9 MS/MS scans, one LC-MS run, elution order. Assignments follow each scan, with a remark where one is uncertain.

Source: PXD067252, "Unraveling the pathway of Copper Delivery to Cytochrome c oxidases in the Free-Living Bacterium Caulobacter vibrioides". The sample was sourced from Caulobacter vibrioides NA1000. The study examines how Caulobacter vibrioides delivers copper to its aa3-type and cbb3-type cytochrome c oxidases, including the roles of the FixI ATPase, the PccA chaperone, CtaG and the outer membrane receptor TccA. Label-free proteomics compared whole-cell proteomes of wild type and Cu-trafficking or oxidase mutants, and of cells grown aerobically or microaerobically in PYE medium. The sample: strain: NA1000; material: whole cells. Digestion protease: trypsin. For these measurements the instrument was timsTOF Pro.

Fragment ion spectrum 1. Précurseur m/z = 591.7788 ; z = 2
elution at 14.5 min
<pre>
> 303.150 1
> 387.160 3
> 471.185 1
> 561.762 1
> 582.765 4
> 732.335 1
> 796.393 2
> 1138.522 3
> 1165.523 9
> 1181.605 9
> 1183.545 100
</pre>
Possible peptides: {"RDDQTGFSTR": "60%"}
Peaks accounted for: b(3) = 387.160, precursor-H2O(2+) = 582.765, y(7) = 796.393

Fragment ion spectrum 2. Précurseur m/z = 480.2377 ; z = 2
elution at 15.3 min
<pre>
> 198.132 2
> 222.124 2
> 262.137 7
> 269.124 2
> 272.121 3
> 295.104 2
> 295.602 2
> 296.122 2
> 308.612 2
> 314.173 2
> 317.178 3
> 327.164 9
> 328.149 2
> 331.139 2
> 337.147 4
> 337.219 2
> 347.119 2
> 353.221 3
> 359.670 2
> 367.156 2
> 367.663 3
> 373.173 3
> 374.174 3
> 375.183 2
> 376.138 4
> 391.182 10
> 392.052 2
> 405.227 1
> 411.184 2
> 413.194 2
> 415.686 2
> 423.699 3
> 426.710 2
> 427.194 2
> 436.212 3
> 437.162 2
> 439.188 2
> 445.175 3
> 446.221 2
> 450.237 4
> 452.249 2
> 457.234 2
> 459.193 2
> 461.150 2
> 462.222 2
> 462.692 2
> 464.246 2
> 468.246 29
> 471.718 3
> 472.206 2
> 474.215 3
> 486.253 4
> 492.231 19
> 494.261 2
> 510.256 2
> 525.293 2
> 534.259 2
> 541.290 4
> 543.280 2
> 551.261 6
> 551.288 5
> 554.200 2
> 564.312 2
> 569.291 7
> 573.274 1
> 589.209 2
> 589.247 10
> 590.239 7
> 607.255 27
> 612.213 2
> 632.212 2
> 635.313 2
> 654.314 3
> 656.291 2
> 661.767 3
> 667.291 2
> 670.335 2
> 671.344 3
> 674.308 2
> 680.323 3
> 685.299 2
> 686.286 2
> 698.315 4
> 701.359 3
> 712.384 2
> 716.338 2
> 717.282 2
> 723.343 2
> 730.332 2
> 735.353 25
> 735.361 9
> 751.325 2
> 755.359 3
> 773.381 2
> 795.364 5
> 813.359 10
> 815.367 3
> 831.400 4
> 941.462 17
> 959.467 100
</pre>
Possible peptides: {"[Gln->pyro-Glu]-QLKDTEDK": "99%"}
Calculated monoisotopic mass: 958.4607 Da | Precursor mass error: +0.1 ppm | Organism: Caulobacter vibrioides
Peaks accounted for: y(2) = 262.137, b(3) = 353.221, y(6)-NH3(2+) = 359.670, y(3)-H2O = 373.173, y(3) = 391.182, b(4)-H2O = 450.237, int. DTED = 461.150, b(4) = 468.246, precursor-NH3(2+) = 471.718, y(4)-H2O = 474.215, y(4) = 492.231, b(5)-H2O = 551.288, b(5) = 569.291, y(5)-H2O = 589.247, y(5)-NH3 = 590.239, y(5) = 607.255, b(6)-H2O = 680.323, y(6) = 735.353, b(7)-H2O = 795.364, b(7) = 813.359, y(7)-NH3 = 831.400, precursor = 959.467

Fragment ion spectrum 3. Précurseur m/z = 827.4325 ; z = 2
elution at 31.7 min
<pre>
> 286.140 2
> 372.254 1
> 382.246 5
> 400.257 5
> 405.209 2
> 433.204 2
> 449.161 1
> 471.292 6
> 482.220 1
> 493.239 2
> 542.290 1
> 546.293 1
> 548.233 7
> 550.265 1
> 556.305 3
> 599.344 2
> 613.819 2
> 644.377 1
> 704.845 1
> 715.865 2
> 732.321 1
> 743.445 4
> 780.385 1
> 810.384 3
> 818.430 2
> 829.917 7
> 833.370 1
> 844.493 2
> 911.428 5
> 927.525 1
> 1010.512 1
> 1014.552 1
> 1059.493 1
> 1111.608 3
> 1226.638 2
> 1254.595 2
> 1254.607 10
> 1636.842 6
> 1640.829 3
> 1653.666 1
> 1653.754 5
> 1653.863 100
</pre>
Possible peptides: {"KVATPFVTPYGC[Carbamidomethyl]SVK": "99%"}
Calculated monoisotopic mass: 1652.8596 Da | Precursor mass error: -5.5 ppm | Organism: Caulobacter vibrioides
Peaks accounted for: b(4)-H2O = 382.246, b(4) = 400.257, y(4) = 493.239, y(5) = 550.265, b(6) = 644.377, b(13)(2+) = 704.845, b(7) = 743.445, y(7) = 810.384, precursor-H2O(2+) = 818.430, b(8) = 844.493, y(8) = 911.428, y(9) = 1010.512, y(11) = 1254.607, precursor = 1653.863

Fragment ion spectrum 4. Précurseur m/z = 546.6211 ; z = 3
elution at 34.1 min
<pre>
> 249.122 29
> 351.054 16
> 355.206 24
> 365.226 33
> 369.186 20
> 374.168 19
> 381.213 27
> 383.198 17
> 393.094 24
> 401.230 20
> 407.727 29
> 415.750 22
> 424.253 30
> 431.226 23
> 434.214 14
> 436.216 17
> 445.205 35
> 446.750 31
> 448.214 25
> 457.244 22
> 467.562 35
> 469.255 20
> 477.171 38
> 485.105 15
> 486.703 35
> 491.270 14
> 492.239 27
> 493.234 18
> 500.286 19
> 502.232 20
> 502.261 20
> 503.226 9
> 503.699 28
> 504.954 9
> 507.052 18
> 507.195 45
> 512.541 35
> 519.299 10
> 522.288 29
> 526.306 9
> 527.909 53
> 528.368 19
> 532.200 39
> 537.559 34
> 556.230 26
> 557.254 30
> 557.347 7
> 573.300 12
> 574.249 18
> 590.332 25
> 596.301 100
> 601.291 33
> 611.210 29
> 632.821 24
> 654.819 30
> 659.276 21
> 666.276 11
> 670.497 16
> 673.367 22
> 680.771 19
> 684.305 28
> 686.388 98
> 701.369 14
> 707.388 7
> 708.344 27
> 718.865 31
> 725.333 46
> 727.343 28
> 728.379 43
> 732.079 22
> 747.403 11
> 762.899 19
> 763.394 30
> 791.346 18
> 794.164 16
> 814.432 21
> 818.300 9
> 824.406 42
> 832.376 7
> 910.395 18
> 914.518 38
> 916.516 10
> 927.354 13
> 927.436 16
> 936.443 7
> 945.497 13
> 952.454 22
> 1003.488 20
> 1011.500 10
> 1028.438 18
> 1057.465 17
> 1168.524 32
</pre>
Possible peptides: {"LAKPFEQVESQFSK": "99%"}
Calculated monoisotopic mass: 1636.8461 Da | Precursor mass error: -2.8 ppm | Organism: Caulobacter vibrioides
Peaks accounted for: int. PFE = 374.168, y(3) = 381.213, b(7)(2+) = 407.727, y(4)-H2O = 491.270, y(4)-NH3 = 492.239, int. PFEQ = 502.232, b(5) = 557.347, y(5) = 596.301, y(11)-NH3(2+) = 654.819, b(6) = 686.388, y(12)-NH3(2+) = 718.865, y(6) = 725.333, y(13)(2+) = 762.899, b(7) = 814.432, y(7) = 824.406

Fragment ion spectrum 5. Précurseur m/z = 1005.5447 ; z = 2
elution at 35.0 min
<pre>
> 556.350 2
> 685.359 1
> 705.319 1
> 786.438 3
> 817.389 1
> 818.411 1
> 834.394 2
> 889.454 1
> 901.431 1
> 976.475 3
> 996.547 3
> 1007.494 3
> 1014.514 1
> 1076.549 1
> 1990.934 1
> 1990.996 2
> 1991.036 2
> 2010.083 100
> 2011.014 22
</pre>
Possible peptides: {"LKGSAVETPLIESPALNDR": "90%"}
Calculated monoisotopic mass: 2009.0793 Da | Precursor mass error: -2.2 ppm | Organism: Caulobacter vibrioides
Peaks accounted for: b(6) = 556.350, y(6) = 685.359, b(8) = 786.438, y(8) = 901.431, precursor-H2O(2+) = 996.547, y(9) = 1014.514, precursor = 2010.083

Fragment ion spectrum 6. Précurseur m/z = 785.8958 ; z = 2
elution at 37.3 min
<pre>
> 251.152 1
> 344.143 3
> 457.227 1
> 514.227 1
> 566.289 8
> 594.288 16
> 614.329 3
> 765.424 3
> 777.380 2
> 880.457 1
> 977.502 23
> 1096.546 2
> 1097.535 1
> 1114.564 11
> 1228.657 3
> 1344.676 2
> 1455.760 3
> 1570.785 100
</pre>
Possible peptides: {"DLDLHPDAFTAVTR": "90%"}
Calculated monoisotopic mass: 1569.7787 Da | Precursor mass error: -1.1 ppm | Organism: Caulobacter vibrioides
Peaks accounted for: b(3) = 344.143, b(4) = 457.227, a(5) = 566.289, b(5) = 594.288, y(11)(2+) = 614.329, y(7) = 765.424, precursor-NH3(2+) = 777.380, y(8) = 880.457, y(9) = 977.502, y(10)-H2O = 1096.546, y(10)-NH3 = 1097.535, y(10) = 1114.564, y(13) = 1455.760, precursor = 1570.785

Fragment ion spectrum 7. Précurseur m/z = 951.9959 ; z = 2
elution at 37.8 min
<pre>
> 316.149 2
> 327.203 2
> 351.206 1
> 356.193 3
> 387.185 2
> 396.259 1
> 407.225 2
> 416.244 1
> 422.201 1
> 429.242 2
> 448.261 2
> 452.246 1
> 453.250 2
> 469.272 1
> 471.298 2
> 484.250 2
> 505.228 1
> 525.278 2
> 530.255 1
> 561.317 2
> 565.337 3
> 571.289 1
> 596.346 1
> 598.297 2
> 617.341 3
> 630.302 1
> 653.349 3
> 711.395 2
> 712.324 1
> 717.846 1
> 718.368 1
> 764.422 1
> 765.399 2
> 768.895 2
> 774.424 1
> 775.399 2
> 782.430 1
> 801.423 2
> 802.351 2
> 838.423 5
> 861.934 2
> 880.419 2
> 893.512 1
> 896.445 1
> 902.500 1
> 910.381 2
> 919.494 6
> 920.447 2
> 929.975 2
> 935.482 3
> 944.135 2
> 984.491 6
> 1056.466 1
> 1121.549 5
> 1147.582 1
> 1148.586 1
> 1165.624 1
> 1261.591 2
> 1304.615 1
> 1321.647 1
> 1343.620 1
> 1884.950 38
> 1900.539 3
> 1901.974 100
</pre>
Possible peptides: {"QVGALLEAHGFYGNLTGR": "90%"}
Calculated monoisotopic mass: 1901.9748 Da | Precursor mass error: +1.3 ppm | Organism: Caulobacter vibrioides
Peaks accounted for: b(4) = 356.193, y(4)-NH3 = 429.242, b(5)-NH3 = 452.246, b(5) = 469.272, b(6)-NH3 = 565.337, y(6) = 617.341, b(7) = 711.395, y(13)(2+) = 717.846, b(8)-H2O = 764.422, b(8)-NH3 = 765.399, b(8) = 782.430, y(16)(2+) = 838.423, b(9) = 919.494, y(9) = 984.491, y(10) = 1121.549, y(12)-NH3 = 1304.615, y(12) = 1321.647

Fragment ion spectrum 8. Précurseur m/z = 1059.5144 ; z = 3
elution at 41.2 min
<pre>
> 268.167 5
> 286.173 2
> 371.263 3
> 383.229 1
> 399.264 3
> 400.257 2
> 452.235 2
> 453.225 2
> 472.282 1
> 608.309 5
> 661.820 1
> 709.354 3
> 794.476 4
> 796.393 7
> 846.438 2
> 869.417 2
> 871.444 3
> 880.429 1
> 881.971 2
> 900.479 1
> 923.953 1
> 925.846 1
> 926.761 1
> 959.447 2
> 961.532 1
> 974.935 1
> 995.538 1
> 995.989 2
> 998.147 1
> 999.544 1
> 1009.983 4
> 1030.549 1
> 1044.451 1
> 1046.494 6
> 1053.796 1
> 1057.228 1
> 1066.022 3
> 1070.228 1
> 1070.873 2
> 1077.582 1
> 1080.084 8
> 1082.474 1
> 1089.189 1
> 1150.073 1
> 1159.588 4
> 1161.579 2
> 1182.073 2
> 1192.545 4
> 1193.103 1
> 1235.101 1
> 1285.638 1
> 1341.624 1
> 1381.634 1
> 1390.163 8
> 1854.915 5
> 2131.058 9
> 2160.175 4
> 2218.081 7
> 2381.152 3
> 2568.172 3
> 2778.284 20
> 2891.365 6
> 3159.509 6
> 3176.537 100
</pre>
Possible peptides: {"VSVLPLGQPGHVDYDYNYLSYSTGVNYR": "90%"}
Calculated monoisotopic mass: 3175.5251 Da | Precursor mass error: -1.2 ppm | Organism: Caulobacter vibrioides
Peaks accounted for: b(3)-H2O = 268.167, b(3) = 286.173, a(4) = 371.263, b(4) = 399.264, y(5) = 608.309, y(11)(2+) = 661.820, y(6) = 709.354, b(8) = 794.476, y(7) = 796.393, y(8) = 959.447, y(9) = 1046.494, b(19)(2+) = 1066.022, y(10) = 1159.588, b(21)-H2O(2+) = 1182.073, b(17) = 1854.915, b(19) = 2131.058, b(20) = 2218.081, b(21) = 2381.152, y(22) = 2568.172, y(24) = 2778.284, y(25) = 2891.365, precursor = 3176.537

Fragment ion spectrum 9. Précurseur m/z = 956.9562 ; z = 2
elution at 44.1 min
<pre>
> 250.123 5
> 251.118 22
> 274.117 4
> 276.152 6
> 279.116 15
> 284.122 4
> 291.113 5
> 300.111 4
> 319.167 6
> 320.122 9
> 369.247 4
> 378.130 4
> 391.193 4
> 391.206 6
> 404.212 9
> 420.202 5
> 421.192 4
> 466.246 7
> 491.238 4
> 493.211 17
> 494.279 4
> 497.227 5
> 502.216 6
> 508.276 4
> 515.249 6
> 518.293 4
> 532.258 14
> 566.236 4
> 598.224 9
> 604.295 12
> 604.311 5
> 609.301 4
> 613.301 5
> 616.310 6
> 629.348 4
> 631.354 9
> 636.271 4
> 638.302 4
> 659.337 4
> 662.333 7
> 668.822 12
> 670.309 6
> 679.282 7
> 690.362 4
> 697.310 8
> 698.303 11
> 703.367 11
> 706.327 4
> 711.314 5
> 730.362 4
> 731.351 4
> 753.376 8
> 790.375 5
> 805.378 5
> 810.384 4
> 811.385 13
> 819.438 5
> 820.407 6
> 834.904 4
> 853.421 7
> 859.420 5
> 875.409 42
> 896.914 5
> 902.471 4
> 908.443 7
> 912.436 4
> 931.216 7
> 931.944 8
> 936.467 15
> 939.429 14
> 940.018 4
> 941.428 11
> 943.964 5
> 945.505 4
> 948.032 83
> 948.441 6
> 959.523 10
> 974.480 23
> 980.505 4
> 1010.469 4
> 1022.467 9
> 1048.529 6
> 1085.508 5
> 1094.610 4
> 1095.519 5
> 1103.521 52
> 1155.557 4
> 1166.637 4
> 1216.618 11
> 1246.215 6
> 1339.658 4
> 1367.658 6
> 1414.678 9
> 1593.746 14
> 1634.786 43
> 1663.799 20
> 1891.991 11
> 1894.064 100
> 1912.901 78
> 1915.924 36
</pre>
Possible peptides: {"MFVDGFLEVGDVAEQEK": "99%"}
Calculated monoisotopic mass: 1911.8924 Da | Precursor mass error: +2.8 ppm | Organism: Caulobacter vibrioides
Peaks accounted for: a(2) = 251.118, y(2) = 276.152, b(2) = 279.116, int. DGF = 320.122, y(3) = 404.212, b(4) = 493.211, y(4)-H2O = 515.249, y(5) = 604.295, b(6)-H2O = 679.282, b(6) = 697.310, y(6) = 703.367, b(7) = 810.384, y(8) = 875.409, b(8) = 939.429, precursor-NH3(2+) = 948.441, y(9) = 974.480, y(10)-H2O = 1085.508, b(10) = 1095.519, y(10) = 1103.521, y(11) = 1216.618, y(15) = 1634.786, precursor = 1912.901